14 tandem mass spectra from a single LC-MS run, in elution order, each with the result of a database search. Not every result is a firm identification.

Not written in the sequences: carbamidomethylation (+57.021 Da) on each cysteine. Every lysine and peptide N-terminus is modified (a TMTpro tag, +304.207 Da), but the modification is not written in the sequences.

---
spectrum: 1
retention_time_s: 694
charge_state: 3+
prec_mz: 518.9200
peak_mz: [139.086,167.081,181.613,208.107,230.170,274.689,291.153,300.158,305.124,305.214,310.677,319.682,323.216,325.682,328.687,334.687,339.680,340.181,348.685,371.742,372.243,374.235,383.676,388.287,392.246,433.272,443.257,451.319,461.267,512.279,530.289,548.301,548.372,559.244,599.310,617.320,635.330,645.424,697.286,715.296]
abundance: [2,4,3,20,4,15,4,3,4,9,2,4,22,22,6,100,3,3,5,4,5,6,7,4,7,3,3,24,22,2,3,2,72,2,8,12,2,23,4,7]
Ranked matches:
1. SS(+79.97)SS(+79.97)PPPK [0.85]
2. S(+79.97)SSS(+79.97)PPPK [0.05]
3. SSS(+79.97)S(+79.97)PPPK [0.05]
The site of the modification is ambiguous.
Cleavages seen: 6 of 7
Precursor neutral mass: 1553.738 Da
Explained peaks for the first candidate: {"274.689": "y2(2+)", "305.214": "tag ion", "323.216": "y3(2+)", "371.742": "y4(2+)", "392.246": "b1", "451.319": "y1", "461.267": "b2-H3PO4", "548.301": "b3-H3PO4", "548.372": "y2", "559.244": "b2", "645.424": "y3", "715.296": "b4-H3PO4"}

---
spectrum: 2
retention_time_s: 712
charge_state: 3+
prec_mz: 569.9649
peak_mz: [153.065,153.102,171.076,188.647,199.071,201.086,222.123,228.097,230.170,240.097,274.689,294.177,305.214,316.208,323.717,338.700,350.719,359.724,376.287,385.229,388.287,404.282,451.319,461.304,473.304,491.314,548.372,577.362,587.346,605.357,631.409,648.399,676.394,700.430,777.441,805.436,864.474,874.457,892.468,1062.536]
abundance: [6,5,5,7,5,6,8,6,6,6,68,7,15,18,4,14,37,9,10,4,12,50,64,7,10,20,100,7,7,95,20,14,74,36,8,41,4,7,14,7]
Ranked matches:
1. VSNAESST(+79.97)PK [0.99]
Cleavages seen: 8 of 9
Precursor neutral mass: 1706.873 Da
Explained peaks: {"201.086": "int AE", "274.689": "y2(2+)", "305.214": "tag ion", "316.208": "y3-H3PO4(2+)", "359.724": "y4-H3PO4(2+)", "376.287": "a1", "404.282": "b1", "451.319": "y1", "473.304": "b2-H2O", "491.314": "b2", "548.372": "y2", "577.362": "a3", "587.346": "b3-H2O", "605.357": "b3", "631.409": "y3-H3PO4", "648.399": "a4", "676.394": "b4", "777.441": "a5", "805.436": "b5", "864.474": "a6", "874.457": "b6-H2O", "892.468": "b6", "1062.536": "b8-H3PO4"}

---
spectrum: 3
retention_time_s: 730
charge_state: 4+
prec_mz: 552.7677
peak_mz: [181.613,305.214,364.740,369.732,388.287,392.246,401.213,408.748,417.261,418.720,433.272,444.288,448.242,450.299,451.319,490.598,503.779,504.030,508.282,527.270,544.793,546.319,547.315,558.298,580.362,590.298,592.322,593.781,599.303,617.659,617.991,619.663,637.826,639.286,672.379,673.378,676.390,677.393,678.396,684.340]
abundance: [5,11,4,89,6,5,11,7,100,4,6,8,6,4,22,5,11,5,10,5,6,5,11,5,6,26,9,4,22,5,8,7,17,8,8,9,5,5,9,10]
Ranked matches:
1. RPPT(+79.97)PCS(+79.97)DPERK [0.90]
Cleavages seen: 3 of 11
Precursor neutral mass: 2207.042 Da
Explained peaks: {"305.214": "tag ion", "369.732": "b4-H3PO4(2+)", "408.748": "y4-NH3(2+)", "417.261": "y4(2+)", "418.720": "b4(2+)", "451.319": "y1", "637.826": "y8-H3PO4(2+)", "639.286": "b8-H3PO4(2+)"}

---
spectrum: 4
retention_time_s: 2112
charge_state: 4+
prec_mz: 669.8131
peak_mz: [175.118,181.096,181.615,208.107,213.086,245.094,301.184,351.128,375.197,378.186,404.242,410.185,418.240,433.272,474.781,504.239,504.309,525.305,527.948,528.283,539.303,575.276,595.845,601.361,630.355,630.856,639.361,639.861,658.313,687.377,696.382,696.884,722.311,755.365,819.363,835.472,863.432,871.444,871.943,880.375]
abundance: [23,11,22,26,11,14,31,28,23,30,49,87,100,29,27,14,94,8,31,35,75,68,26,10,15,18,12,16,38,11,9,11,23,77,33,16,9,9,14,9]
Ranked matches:
1. QAPPHIELSNSS(+79.97)PDPM(+15.99)AEAER [0.65]
2. QAPPHIELS(+79.97)NSSPDPM(+15.99)AEAER [0.20]
3. QAPPHIELSNS(+79.97)SPDPM(+15.99)AEAER [0.15]
The site of the modification is ambiguous.
Precursor neutral mass: 2675.223 Da
Explained peaks for the first candidate: {"175.118": "y1", "213.086": "int PD", "245.094": "int PM(+15.99)", "375.197": "y3", "378.186": "y7-CH4SO(2+)", "410.185": "y7(2+)", "418.240": "b5(2+)", "433.272": "b1", "474.781": "b6(2+)", "504.239": "y4", "504.309": "b2", "539.303": "b7(2+)", "575.276": "y5", "595.845": "b8(2+)", "601.361": "b3", "630.355": "b9-H2O(2+)", "630.856": "b9-H2O(2+) isotope", "639.361": "b9(2+)", "639.861": "b9(2+) isotope", "658.313": "y6-CH4SO", "687.377": "b10-H2O(2+)", "696.382": "b10(2+)", "696.884": "b10(2+) isotope", "722.311": "y6", "755.365": "y7-CH4SO", "819.363": "y7", "835.472": "b5"}

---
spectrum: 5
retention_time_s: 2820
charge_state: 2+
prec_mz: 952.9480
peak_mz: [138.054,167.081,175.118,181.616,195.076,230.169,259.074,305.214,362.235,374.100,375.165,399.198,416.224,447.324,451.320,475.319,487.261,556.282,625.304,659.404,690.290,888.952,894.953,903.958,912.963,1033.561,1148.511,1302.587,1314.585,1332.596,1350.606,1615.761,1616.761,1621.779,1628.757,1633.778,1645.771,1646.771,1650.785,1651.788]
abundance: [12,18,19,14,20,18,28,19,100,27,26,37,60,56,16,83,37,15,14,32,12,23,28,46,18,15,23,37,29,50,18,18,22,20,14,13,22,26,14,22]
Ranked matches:
1. GLPSPYNMSS(+79.97)APGSR [0.95]
2. GLPSPYNMS(+79.97)SAPGSR [0.05]
The site of the modification is ambiguous.
Cleavages seen: 7 of 14
Precursor neutral mass: 1903.881 Da
Explained peaks for the first candidate: {"175.118": "y1", "305.214": "tag ion", "362.235": "b1", "375.165": "int PYN", "399.198": "y4-NH3", "416.224": "y4", "447.324": "a2", "475.319": "b2", "487.261": "y5", "556.282": "y6-H3PO4", "659.404": "b4", "690.290": "int PSPYNM", "903.958": "precursor-H3PO4(2+)", "1033.561": "b7", "1148.511": "y11-H3PO4", "1332.596": "y13-H3PO4"}

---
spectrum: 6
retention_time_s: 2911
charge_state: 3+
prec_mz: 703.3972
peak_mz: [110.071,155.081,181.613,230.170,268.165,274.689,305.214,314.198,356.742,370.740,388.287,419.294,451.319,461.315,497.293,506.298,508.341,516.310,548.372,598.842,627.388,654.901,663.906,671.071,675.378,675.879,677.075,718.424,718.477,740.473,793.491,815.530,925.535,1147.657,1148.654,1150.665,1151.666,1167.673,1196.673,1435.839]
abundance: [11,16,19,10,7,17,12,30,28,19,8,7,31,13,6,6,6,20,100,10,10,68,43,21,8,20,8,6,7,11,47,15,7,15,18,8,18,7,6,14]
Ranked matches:
1. RPS(+79.97)LPSSPSPGLPK [0.98]
Cleavages seen: 5 of 13
Precursor neutral mass: 2107.170 Da
Explained peaks: {"268.165": "int PGL", "274.689": "y2(2+)", "305.214": "tag ion", "314.198": "b3-H3PO4(2+)", "370.740": "b4-H3PO4(2+)", "451.319": "y1", "461.315": "b1", "506.298": "b7-H3PO4(2+)", "548.372": "y2", "627.388": "b3-H3PO4", "675.378": "b11-H3PO4(2+)", "718.477": "y4", "740.473": "b4-H3PO4", "815.530": "y5"}

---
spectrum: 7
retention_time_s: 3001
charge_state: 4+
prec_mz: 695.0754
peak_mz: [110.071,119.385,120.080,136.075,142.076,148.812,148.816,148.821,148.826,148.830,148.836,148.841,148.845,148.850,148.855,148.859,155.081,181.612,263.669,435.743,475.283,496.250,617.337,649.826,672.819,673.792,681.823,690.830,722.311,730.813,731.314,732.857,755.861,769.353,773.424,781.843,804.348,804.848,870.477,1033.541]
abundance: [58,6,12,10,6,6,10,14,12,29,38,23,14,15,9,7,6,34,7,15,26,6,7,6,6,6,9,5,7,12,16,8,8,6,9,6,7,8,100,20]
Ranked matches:
1. TS(+79.97)PM(+15.99)SHSFANFHYPGVQNLSR [0.65]
2. T(+79.97)SPM(+15.99)SHSFANFHYPGVQNLSR [0.10]
3. TSPM(+15.99)SHS(+79.97)FANFHYPGVQNLSR [0.05]
4. TSPM(+15.99)S(+79.97)HSFANFHYPGVQNLSR [0.05]
The site of the modification is ambiguous.
Precursor neutral mass: 2776.272 Da
Explained peaks for the first candidate: {"110.071": "imm H", "120.080": "imm F", "136.075": "imm Y", "155.081": "int PG", "435.743": "y8(2+)", "475.283": "b2-H3PO4", "496.250": "int PGVQN", "617.337": "y5", "673.792": "b9(2+)", "681.823": "b10-H3PO4(2+)", "730.813": "b10(2+)", "731.314": "b10(2+) isotope", "773.424": "y7", "804.348": "b11(2+)", "804.848": "b11(2+) isotope", "870.477": "y8", "1033.541": "y9"}

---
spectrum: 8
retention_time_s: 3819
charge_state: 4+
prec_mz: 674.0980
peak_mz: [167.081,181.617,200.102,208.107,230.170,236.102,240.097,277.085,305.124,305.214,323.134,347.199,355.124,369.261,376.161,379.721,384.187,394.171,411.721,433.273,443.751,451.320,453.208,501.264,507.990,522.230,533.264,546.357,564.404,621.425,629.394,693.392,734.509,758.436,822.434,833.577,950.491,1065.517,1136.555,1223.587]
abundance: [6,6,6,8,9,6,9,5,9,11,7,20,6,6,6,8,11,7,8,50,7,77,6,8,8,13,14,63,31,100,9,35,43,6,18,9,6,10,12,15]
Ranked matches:
1. QLM(+15.99)EQDASSS(+79.97)PSAQVIGLK [0.70]
2. QLM(+15.99)EQDASSSPS(+79.97)AQVIGLK [0.15]
3. QLM(+15.99)EQDASS(+79.97)SPSAQVIGLK [0.10]
The site of the modification is ambiguous.
Precursor neutral mass: 2692.363 Da
Explained peaks for the first candidate: {"200.102": "int AQ", "277.085": "int M(+15.99)E", "305.214": "tag ion", "384.187": "int PSAQ", "433.273": "b1", "451.320": "y1", "546.357": "b2", "564.404": "y2", "621.425": "y3", "629.394": "b3-CH4SO", "693.392": "b3", "734.509": "y4", "758.436": "b4-CH4SO", "822.434": "b4", "833.577": "y5", "950.491": "b5", "1065.517": "b6", "1136.555": "b7", "1223.587": "b8"}

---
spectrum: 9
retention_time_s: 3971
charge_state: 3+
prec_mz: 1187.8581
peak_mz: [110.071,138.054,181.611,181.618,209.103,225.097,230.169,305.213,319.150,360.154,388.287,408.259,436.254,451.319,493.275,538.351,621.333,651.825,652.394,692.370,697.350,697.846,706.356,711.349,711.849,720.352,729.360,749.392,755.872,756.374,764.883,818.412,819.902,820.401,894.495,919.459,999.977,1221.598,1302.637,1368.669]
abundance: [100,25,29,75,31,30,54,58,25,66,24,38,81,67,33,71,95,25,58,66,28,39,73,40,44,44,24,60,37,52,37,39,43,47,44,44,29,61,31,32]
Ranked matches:
1. MGQAGS(+79.97)TISNS(+79.97)HAQPFDFPDDNQNSK [0.35]
2. MGQAGS(+79.97)TIS(+79.97)NSHAQPFDFPDDNQNSK [0.30]
3. MGQAGST(+79.97)ISNS(+79.97)HAQPFDFPDDNQNSK [0.10]
4. MGQAGST(+79.97)IS(+79.97)NSHAQPFDFPDDNQNSK [0.10]
The site of the modification is ambiguous.
Precursor neutral mass: 3560.552 Da
Explained peaks for the first candidate: {"110.071": "imm H", "209.103": "int HA", "305.213": "tag ion", "360.154": "int PFD", "408.259": "a1", "436.254": "b1", "451.319": "y1", "493.275": "b2", "538.351": "y2", "621.333": "b3", "652.394": "y3", "692.370": "b4", "749.392": "b5", "818.412": "b6-H3PO4", "894.495": "y5", "919.459": "b7-H3PO4", "1221.598": "y8", "1368.669": "y9"}

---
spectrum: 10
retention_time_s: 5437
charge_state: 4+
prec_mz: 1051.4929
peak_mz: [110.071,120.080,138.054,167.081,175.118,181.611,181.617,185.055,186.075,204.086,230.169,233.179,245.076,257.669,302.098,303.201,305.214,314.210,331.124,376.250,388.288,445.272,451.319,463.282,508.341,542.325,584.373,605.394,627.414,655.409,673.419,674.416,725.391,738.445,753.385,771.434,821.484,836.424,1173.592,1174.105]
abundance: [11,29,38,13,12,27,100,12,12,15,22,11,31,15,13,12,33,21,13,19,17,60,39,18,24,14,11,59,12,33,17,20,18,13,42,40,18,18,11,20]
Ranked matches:
1. AS(+79.97)PITNDGEDEFVPSDGLDKDEYTFS(+79.97)PGK [0.90]
Cleavages seen: 5 of 28
Precursor neutral mass: 4201.942 Da
Explained peaks: {"120.080": "imm F", "245.076": "int ED", "302.098": "int DGE", "303.201": "y3(2+)", "305.214": "tag ion", "331.124": "int TND", "376.250": "b1", "445.272": "b2-H3PO4", "451.319": "y1", "508.341": "y2", "542.325": "b3-H3PO4", "605.394": "y3", "655.409": "b4-H3PO4", "674.416": "y4-H3PO4", "725.391": "a4", "753.385": "b4", "821.484": "y5-H3PO4", "836.424": "b5-H2O"}

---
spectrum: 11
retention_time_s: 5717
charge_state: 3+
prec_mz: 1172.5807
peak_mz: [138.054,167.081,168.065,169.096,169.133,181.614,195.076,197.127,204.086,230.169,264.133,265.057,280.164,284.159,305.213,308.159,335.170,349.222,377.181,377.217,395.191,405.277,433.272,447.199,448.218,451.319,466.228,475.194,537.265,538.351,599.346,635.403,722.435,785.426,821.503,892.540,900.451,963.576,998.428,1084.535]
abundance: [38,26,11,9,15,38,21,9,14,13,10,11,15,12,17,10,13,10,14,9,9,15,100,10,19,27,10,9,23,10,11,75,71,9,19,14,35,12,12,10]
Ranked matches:
1. QPS(+79.97)WDPSPVSSTVPAPS(+79.97)PLSAAAVSPSK [0.40]
2. QPS(+79.97)WDPSPVSS(+79.97)TVPAPSPLSAAAVSPSK [0.15]
3. QPS(+79.97)WDPSPVS(+79.97)STVPAPSPLSAAAVSPSK [0.15]
4. QPS(+79.97)WDPSPVSSTVPAPSPLS(+79.97)AAAVSPSK [0.10]
The site of the modification is ambiguous.
Precursor neutral mass: 3514.720 Da
Explained peaks for the first candidate: {"169.096": "int PA", "169.133": "int PV-CO", "197.127": "int PV", "265.057": "int PS(+79.97)", "284.159": "int SPV", "305.213": "tag ion", "405.277": "a1", "433.272": "b1", "451.319": "y1", "475.194": "int PS(+79.97)PL", "538.351": "y2", "599.346": "b3-H3PO4", "635.403": "y3", "722.435": "y4", "785.426": "b4-H3PO4", "821.503": "y5", "892.540": "y6", "900.451": "b5-H3PO4", "963.576": "y7", "998.428": "b5", "1084.535": "b7-H3PO4"}

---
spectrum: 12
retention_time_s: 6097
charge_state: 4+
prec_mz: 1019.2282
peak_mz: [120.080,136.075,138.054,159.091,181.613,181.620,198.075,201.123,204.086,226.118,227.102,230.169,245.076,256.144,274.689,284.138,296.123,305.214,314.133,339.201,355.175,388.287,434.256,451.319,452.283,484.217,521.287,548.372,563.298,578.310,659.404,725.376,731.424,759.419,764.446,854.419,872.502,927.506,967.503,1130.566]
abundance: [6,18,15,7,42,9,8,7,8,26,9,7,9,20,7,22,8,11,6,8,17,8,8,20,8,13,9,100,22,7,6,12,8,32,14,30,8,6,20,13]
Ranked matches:
1. SEGFELYNNSTQNGS(+79.97)PESPQLPWAEYSEPK [0.35]
2. SEGFELYNNSTQNGSPES(+79.97)PQLPWAEYSEPK [0.35]
3. SEGFELYNNS(+79.97)TQNGSPESPQLPWAEYSEPK [0.10]
The site of the modification is ambiguous.
Precursor neutral mass: 4072.884 Da
Explained peaks for the first candidate: {"120.080": "imm F", "136.075": "imm Y", "159.091": "imm W", "226.118": "int PQ", "227.102": "int PE", "256.144": "int PW-CO", "274.689": "y2(2+)", "284.138": "int PW", "296.123": "int PES-H2O", "305.214": "tag ion", "314.133": "int PES", "339.201": "int PQL", "355.175": "int PWA", "451.319": "y1", "484.217": "int PWAE", "521.287": "b2", "548.372": "y2", "578.310": "b3", "659.404": "y3-H2O", "725.376": "b4", "764.446": "y4", "854.419": "b5", "927.506": "y5", "967.503": "b6", "1130.566": "b7"}

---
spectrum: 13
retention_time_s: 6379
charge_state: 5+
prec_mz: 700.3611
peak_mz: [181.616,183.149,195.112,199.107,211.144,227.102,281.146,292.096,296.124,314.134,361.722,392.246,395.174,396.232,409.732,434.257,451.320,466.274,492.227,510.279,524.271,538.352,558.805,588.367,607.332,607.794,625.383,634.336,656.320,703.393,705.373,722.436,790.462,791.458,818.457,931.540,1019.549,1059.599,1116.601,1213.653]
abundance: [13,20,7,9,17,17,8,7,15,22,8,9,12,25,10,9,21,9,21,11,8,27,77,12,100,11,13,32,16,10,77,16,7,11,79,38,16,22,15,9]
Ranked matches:
1. EAEALLQSM(+15.99)GLTPESPIVPPPMS(+79.97)PSSK [0.99]
Cleavages seen: 12 of 26
Precursor neutral mass: 3496.769 Da
Explained peaks: {"183.149": "int PI-CO", "195.112": "int PP", "199.107": "int TP", "211.144": "int PI", "227.102": "int PE", "292.096": "int SM(+15.99)G", "296.124": "int PES-H2O", "314.134": "int PES", "361.722": "y4(2+)", "396.232": "y5-H3PO4(2+)", "434.257": "b1", "451.320": "y1", "510.279": "y7-H3PO4(2+)", "524.271": "int PESPI", "538.352": "y2", "558.805": "y8-H3PO4(2+)", "607.332": "y9-H3PO4(2+)", "607.794": "y8(2+)", "625.383": "y3", "634.336": "b3", "656.320": "y9(2+)", "705.373": "b4", "722.436": "y4", "790.462": "a5", "791.458": "y5-H3PO4", "818.457": "b5", "931.540": "b6", "1019.549": "y7-H3PO4", "1059.599": "b7", "1116.601": "y8-H3PO4", "1213.653": "y9-H3PO4"}

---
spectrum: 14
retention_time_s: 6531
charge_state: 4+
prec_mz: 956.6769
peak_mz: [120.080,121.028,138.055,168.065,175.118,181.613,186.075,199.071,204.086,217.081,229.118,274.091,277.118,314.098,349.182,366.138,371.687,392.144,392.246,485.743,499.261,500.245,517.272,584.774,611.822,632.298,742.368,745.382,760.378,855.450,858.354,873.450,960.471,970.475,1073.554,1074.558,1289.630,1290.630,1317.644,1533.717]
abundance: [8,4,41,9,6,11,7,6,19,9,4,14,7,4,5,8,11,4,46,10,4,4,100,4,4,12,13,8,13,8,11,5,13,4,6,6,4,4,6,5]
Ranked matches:
1. SPS(+79.97)SDLDTDAEGDDFELLDQSELSQLDPASSR [0.50]
2. SPSS(+79.97)DLDTDAEGDDFELLDQSELSQLDPASSR [0.35]
The site of the modification is ambiguous.
Precursor neutral mass: 3822.678 Da
Explained peaks for the first candidate: {"120.080": "imm F", "175.118": "y1", "199.071": "int DT-H2O", "217.081": "int DT", "229.118": "int DL", "277.118": "int FE", "349.182": "y3", "392.144": "int DFE", "392.246": "b1", "499.261": "y5-H2O", "500.245": "y5-NH3", "517.272": "y5", "632.298": "y6", "745.382": "y7", "760.378": "b5-H3PO4", "858.354": "b5", "960.471": "y9", "1073.554": "y10", "1074.558": "y10 isotope", "1289.630": "y12", "1290.630": "y12 isotope"}

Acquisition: Sample source (organism): Homo sapiens. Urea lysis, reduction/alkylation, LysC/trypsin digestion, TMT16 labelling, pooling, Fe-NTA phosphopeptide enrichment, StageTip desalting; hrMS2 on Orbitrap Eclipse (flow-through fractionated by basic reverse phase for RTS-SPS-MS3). Sample details: strain: RPE1; material: cells; tmt mix: wild type and Cdh1 mutant, barasertib and untreated. Protein digestion was performed with trypsin. Run on Orbitrap Eclipse, fragmented with HCD.